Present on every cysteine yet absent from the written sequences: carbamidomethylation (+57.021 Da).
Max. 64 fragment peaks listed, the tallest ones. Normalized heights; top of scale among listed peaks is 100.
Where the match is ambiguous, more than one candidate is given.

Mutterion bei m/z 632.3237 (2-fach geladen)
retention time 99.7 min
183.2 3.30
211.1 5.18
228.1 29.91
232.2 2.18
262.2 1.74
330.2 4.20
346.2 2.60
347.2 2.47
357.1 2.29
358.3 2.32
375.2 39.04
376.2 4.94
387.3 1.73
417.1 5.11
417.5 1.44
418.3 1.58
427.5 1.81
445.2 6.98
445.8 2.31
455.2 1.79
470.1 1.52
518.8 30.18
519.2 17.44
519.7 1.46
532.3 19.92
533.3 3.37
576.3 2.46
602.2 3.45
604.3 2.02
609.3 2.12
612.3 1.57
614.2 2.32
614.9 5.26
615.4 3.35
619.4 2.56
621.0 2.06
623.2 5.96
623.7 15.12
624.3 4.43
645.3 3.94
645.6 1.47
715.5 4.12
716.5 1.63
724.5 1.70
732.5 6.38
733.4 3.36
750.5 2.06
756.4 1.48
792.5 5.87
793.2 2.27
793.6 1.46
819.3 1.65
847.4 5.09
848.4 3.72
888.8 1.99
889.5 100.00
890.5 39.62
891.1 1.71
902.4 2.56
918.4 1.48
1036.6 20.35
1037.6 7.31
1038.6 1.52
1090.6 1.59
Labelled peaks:
211.1  b2-NH3
228.1  b2
232.2  y2
346.2  y3
358.3  b3-NH3
375.2  b3
376.2  b3 13C
417.1  y4
445.2  y8^2+
455.2  b4-NH3
518.8  y9^2+
532.3  y5
533.3  y5 13C
602.2  b5-NH3
619.4  b5
645.3  y6
715.5  b6-NH3
716.5  b6-NH3 13C
732.5  b6
733.4  b6 13C
792.5  y7
847.4  b7
889.5  y8
890.5  y8 13C
1036.6  y9
1037.6  y9 13C
Proposed peptide: LNFPFIDANGR
Estimated probability: 99%
Molecular formula: C58H86N16O16
Calculated mass: 1262.6408 Da
Mass error: -6.3 ppm
Share of listed intensity explained: 75%
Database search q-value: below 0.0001
Taxon: Prymnesium parvum
Observed mass: 1262.633 Da

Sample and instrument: In terms of species, the sample is from Prymnesium parvum. Experimental condition: strain: 12B1; material: lyophilized cell pellet; extract: tryptic peptides (urea/SDS lysate). Digestion was done with trypsin. Spectra were acquired by CID fragmentation; the instrument was Orbitrap Fusion. MS2 resolution: low (0.5 m/z tolerance).